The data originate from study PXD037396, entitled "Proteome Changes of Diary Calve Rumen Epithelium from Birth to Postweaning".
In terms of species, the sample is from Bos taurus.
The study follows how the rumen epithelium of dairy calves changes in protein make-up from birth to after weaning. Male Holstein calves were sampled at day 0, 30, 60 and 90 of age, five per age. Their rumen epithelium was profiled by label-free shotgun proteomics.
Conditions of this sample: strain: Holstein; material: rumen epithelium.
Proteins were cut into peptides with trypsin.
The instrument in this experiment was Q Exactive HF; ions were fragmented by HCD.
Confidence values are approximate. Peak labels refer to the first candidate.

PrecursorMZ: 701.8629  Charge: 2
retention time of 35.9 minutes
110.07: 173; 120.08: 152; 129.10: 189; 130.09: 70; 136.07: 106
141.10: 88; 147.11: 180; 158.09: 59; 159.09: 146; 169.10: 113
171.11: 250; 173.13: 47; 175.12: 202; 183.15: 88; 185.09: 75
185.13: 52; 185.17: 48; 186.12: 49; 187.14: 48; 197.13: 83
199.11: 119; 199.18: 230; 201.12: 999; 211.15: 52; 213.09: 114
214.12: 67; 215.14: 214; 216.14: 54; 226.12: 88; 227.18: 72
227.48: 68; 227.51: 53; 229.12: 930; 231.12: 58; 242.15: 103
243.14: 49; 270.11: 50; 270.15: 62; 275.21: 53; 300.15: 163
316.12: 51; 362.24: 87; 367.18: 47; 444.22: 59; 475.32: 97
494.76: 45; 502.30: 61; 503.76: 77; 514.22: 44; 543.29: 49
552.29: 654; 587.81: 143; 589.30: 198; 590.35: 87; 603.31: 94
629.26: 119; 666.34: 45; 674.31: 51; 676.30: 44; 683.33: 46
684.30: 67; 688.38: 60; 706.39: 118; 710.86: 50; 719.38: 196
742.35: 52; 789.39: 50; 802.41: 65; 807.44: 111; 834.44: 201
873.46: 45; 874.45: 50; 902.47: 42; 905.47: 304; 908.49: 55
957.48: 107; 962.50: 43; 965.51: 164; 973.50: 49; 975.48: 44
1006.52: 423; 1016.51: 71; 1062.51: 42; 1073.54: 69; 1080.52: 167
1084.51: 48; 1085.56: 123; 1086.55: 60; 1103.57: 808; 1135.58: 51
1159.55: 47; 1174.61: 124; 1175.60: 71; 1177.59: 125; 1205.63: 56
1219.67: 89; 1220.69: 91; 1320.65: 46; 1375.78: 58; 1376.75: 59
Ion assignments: {"147.11": "y1 +K", "275.21": "y2 +K", "362.24": "y3 +S", "475.32": "y4 +L", "590.35": "y5 +D", "719.38": "y6 +E", "905.47": "y7 +W", "1006.52": "y8 +T", "503.76": "y8^2", "1103.57": "y9 +P", "552.29": "y9^2", "1174.61": "y10 +A", "587.81": "y10^2", "229.12": "b2 +DL", "300.15": "b3 +A", "129.10": "y1-18", "130.09": "y1-17", "494.76": "y8-18^2", "1085.56": "y9-18", "1086.55": "y9-17", "543.29": "y9-18^2", "201.12": "a2", "141.10": "internal-AP-28", "169.10": "internal-AP", "171.11": "internal-PT-28", "185.13": "internal-LA", "199.11": "internal-PT", "270.15": "internal-APT", "629.26": "internal-PTWED", "159.09": "Imm-W"}
Best hit: DLAPTWEDLSKK - high
Mods: none
Formula: C63H99N15O21
Mass error: -2.0 ppm
Backbone bonds with an ion: 10 of 11
Protein: Thioredoxin domain-containing protein 5 (TXNDC5, A0A3Q1LUG9)
Location: 360-371
Species: Bos taurus
Looks chimeric with: LLPDGTTGFINQK/2 at m/z 702.38, with b2 227.18, y4 502.30, y6 706.39, y7 807.44, y8 908.49, y9 965.51